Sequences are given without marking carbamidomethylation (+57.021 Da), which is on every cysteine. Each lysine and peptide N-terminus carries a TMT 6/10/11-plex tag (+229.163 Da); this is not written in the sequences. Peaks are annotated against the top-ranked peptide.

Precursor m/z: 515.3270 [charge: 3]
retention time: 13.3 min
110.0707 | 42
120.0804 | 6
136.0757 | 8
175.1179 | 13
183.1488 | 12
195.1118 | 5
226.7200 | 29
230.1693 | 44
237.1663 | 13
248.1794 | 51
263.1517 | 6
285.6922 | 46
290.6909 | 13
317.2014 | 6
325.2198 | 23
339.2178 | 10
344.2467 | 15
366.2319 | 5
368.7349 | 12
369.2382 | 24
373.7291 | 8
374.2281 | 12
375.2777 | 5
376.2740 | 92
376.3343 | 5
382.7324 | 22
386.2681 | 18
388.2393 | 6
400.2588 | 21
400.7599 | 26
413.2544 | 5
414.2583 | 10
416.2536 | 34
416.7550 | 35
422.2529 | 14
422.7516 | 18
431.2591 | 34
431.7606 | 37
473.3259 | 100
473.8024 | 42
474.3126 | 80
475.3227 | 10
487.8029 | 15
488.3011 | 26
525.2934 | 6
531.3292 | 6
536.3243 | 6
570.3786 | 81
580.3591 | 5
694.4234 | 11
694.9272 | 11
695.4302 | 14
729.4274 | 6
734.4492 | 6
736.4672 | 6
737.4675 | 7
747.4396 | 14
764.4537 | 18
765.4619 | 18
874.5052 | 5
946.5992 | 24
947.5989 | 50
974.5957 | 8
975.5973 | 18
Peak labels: 195.1118 -> int(PP), 230.1693 -> whole tag, 237.1663 -> y2²⁺, 285.6922 -> y3²⁺, 290.6909 -> b3²⁺, 339.2178 -> b4²⁺, 373.7291 -> b5-H2O²⁺, 376.2740 -> y1, 382.7324 -> b5²⁺, 386.2681 -> b1, 422.2529 -> b6-H2O²⁺, 422.7516 -> b6-NH3²⁺, 431.2591 -> b6²⁺, 431.7606 -> b6²⁺ isotope, 473.3259 -> y2, 473.8024 -> y7-H2O²⁺, 487.8029 -> b7²⁺, 531.3292 -> y8²⁺, 536.3243 -> b8²⁺, 570.3786 -> y3, 736.4672 -> a5, 747.4396 -> b5-NH3, 764.4537 -> b5, 946.5992 -> y7-H2O, 974.5957 -> b7
Sequences that fit:
#1 RPPPSPIPPK [very high, 99%]
Formula: C67[13C]8H124N16[15N]2O16; Error: -3.9 ppm; Matched intensity: 50%; Bonds covered: 9 of 9; Peptide ends: one end was not made by the enzyme

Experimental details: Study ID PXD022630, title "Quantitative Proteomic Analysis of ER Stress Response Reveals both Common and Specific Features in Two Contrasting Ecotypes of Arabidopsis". The analysed material came from Arabidopsis thaliana. Sample conditions: material: whole seedlings. The peptides come from proteins digested with trypsin. MS/MS on Q Exactive, fragmentation by HCD.